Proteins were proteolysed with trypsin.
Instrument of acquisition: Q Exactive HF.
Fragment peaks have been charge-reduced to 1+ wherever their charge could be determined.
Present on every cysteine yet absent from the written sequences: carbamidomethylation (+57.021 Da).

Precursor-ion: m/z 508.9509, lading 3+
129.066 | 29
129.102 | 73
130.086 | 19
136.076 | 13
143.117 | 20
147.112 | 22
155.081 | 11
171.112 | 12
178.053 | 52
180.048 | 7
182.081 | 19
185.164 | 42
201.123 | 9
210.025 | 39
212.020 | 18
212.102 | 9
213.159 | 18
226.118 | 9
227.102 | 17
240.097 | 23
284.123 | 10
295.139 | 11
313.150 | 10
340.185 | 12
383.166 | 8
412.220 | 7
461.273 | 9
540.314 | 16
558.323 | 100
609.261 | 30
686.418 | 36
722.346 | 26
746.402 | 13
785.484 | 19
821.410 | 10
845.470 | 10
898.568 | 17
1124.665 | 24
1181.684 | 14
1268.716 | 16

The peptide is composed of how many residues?
Residue count: 15.

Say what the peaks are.
mz,ion
147.11,y1
461.27,y5
558.32,y6
686.42,y7
785.48,y8
898.57,y9
1124.67,y11
1181.68,y12
1268.72,y13
129.10,y1-H2O
130.09,y1-NH3
540.31,y6-H2O
240.10,b2-NH3
383.17,b4-H2O
609.26,b6-H2O
722.35,b7-H2O
821.41,b8-H2O
129.07,internal-GA
155.08,internal-GP
185.16,internal-LV-CO
213.16,internal-LV
226.12,internal-PGA
227.10,internal-PE
284.12,internal-GPE
313.15,internal-PGAS
340.19,internal-PEL
412.22,internal-PGASV

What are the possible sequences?
  QQSGPELVKPGASVK (99%)

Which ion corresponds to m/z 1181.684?
Assignment for m/z 1181.684: y12, i.e. the last 12 residues (GPELVKPGASVK), charge 1+.

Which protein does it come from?
Ig heavy chain V region AC38 205.12 (P06330), residues 5 to 19 (shared; other genes: 24).

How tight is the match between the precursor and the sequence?
The m/z should be 508.9509 in theory, so the error is +0.1 ppm.

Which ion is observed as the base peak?
For m/z 558.323, the assignment is y6: the last 6 residues (PGASVK), charge 1+.